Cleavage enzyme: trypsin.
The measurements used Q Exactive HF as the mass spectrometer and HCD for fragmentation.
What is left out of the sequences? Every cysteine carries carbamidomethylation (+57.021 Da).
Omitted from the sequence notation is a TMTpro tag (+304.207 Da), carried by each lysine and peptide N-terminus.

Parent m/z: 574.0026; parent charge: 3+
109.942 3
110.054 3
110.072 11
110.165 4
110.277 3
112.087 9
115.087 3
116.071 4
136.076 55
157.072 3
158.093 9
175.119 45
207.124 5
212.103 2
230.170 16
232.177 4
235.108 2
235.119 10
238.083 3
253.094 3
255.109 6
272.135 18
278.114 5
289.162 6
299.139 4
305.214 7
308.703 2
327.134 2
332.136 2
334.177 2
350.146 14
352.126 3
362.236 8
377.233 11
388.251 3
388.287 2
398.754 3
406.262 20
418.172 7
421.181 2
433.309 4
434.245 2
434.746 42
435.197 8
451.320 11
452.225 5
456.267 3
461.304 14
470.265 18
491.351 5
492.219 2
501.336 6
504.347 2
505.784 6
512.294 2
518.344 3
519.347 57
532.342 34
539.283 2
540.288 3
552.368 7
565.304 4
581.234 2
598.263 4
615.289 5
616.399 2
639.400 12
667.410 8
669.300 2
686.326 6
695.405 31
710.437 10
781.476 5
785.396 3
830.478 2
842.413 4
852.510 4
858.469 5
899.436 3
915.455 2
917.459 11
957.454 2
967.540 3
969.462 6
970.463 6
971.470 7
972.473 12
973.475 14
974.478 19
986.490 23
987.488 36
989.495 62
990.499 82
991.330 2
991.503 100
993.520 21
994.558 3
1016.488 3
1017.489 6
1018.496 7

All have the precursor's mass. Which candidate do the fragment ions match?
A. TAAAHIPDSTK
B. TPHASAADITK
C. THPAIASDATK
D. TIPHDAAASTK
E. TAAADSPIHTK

D

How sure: very strong
Labelled peaks:
- immonium H, 110.072
- intact tag, 305.214
- int PHD, 350.146
- b4^2, 377.233
- b1, 406.262
- int PHDA, 421.181
- y1-H2O, 433.309
- b5^2, 434.746
- y1, 451.320
- b6^2, 470.265
- a2, 491.351
- int PHDAA, 492.219
- b2-H2O, 501.336
- b7^2, 505.784
- b2, 519.347
- y2, 552.368
- b3, 616.399
- y3, 639.400
- y4, 710.437
- y5, 781.476
- y6, 852.510
- y7, 967.540
Looks chimeric with: GVAYYNR (2+), giving y1 175.119, y2 289.162, y3 452.225, b2 461.304, b3 532.342, y4 615.289, y5 686.326, b4 695.405, y6 785.396, b5 858.469